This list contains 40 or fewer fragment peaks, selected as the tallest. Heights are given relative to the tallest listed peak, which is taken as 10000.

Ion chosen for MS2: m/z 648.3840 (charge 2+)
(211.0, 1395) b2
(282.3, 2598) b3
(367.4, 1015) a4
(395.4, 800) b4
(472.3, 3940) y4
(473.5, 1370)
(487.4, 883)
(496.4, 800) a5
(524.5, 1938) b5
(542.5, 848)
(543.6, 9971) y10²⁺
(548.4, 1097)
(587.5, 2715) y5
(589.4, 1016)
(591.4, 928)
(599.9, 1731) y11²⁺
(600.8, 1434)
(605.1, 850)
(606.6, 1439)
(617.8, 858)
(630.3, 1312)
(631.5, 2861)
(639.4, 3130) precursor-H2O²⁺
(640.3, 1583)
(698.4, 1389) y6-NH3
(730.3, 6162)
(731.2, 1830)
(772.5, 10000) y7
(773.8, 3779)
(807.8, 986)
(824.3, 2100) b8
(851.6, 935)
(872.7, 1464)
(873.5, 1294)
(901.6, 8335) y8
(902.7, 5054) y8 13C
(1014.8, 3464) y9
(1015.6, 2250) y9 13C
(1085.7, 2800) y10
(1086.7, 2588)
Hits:
1. PLALEGKDLLAR, probability 99%
Modified residues: none
Formula: C58H102N16O17
Calculated mass: 1294.7609 Da
Error: -5.7 ppm
Explained intensity: 65%
Bonds covered: 7 of 11
Source protein: Probable ATP-dependent RNA helicase DDX56 (DDX56, Q9NY93)
Position in protein: 39-50
Neutral mass: 1294.753 Da
Specificity: one end was not made by the enzyme

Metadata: Sample organism: Homo sapiens. Digestion: trypsin. Instrument and fragmentation method: LTQ Orbitrap Velos, CID. Fragment m/z values are accurate only to about 0.5.